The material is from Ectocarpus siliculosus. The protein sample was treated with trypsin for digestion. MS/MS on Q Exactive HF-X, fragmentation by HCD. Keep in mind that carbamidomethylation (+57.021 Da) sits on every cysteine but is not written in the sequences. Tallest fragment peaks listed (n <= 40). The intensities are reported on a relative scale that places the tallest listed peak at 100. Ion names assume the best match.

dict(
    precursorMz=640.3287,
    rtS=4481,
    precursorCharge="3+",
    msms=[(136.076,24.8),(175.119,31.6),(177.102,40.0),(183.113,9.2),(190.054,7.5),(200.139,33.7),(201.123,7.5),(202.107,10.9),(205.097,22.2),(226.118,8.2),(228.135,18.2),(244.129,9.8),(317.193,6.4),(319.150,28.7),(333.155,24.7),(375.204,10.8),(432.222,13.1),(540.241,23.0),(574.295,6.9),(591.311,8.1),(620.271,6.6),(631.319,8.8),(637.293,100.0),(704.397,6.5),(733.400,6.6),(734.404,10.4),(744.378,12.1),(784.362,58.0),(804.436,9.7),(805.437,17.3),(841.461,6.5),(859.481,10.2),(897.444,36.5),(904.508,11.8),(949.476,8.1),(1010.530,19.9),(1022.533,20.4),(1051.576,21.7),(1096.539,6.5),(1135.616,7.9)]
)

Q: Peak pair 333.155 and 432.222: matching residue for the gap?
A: Observed difference: 99.067. Matching residue: valine (V). Residue mass: 99.068.

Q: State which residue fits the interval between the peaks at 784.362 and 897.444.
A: The peaks are 113.082 apart, matching leucine or isoleucine (L/I) with residue mass 113.084.

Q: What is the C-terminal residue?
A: The residue is arginine (R).

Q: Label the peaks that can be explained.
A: Imm-Y (136.08); y1 (175.12); a2 (177.10); QV-CO internal (200.14); b2 (205.10); QV internal (228.14); DK internal (244.13); y5^2 (319.15); b3 (333.16); FQV internal (375.20); b4 (432.22); y4 (540.24); y5-NH3 (620.27); y5 (637.29); y12^2 (744.38); y6 (784.36); y7 (897.44); y8 (1010.53); b9 (1022.53); b10 (1135.62)

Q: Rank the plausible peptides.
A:
  GFQVYADKLIFPSYDR (99%)